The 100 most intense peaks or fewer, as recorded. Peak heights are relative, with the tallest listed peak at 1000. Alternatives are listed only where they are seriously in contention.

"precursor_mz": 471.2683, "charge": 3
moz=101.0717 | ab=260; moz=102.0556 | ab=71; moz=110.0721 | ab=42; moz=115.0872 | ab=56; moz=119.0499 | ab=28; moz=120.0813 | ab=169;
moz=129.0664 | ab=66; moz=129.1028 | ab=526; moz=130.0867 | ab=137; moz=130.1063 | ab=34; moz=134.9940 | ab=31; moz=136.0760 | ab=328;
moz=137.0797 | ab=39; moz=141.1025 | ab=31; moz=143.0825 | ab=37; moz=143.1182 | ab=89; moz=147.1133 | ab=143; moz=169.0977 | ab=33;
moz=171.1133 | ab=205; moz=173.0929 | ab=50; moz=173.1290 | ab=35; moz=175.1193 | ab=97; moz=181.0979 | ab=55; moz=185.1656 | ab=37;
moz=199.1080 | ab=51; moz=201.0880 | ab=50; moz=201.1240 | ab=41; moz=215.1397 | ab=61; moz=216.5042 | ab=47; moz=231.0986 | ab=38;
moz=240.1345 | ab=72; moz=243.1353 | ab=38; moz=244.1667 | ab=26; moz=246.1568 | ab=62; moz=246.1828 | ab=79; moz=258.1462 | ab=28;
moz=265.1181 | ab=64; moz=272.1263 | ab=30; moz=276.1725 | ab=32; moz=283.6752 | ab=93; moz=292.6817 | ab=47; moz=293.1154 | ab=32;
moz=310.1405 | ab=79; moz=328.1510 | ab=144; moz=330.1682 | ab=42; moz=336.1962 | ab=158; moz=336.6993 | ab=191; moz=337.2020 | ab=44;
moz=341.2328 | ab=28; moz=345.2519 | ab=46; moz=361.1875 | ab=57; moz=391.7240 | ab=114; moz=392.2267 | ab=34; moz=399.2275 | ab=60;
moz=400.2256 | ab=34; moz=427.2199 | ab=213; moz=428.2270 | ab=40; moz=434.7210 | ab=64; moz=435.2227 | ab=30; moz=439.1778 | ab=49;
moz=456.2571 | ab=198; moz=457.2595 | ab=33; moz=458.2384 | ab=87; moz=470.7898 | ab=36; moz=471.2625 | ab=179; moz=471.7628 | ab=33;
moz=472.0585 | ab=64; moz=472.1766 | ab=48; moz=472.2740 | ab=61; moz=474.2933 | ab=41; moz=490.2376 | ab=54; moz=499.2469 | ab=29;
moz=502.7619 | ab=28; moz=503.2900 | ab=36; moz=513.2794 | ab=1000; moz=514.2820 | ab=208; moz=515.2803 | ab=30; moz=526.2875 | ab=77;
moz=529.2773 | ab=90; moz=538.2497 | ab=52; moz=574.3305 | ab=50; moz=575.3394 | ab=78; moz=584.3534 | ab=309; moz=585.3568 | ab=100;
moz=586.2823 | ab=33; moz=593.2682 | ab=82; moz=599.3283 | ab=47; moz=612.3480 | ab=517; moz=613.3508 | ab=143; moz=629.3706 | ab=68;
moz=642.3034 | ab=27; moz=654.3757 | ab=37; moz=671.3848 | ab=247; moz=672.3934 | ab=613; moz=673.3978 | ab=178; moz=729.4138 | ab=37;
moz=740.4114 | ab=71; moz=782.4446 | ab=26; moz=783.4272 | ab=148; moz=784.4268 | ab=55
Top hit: RLAN[+0.9840]GVQPTEVVK
Certainty: very strong, 99%
Elemental formula: C61H106N18O20
Precursor error: -0.0 ppm
Matched intensity: 60%
Cleavages seen: 10 of 12
Protein match: Small ribosomal subunit protein bS16c (rps16, D1J702)
Residues: 56-68
Precursor neutral mass: 1410.783 Da
Order not shown by the fragments: R1-A3
Fragment annotation: y1 (147.1133) | y2 (246.1828) | y3 (345.2519) | y3++ (173.1290) | y4 (474.2933) | y5 (575.3394) | y6 (672.3934) | y6++ (336.6993) | b3 (341.2328) | b4 (456.2571) | b5 (513.2794) | b6 (612.3480) | b7 (740.4114) | y1-H2O (129.1028) | y1-NH3 (130.0867) | y7-H2O (782.4446) | y7-NH3 (783.4272) | y7-H2O++ (391.7240) | a6 (584.3534) | internal N[+0.9840]GV (272.1263) | internal PTE-H2O (310.1405) | internal PTE (328.1510) | internal TEV (330.1682) | internal PTEV (427.2199) | internal PTEVV (526.2875) | Q immonium (101.0717) | E immonium (102.0556) | y1-H2O iso1 (130.1063) | y6++ iso1 (337.2020) | y7-H2O++ iso1 (392.2267) | internal PTEV iso1 (428.2270) | b4 iso1 (457.2595) | b5 iso1 (514.2820) | b5 iso2 (515.2803) | a6 iso1 (585.3568) | b6 iso1 (613.3508) | y6 iso1 (673.3978) | y7-NH3 iso1 (784.4268)

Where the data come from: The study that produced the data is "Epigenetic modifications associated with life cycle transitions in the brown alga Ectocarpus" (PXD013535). Species: Ectocarpus siliculosus. Sample details: strain: Ec32; material: histones from isolated nuclei; extract: acid-extracted histones, SDS-PAGE gel band, protease digest. The digesting enzyme was trypsin. Acquired on Q Exactive HF-X with HCD.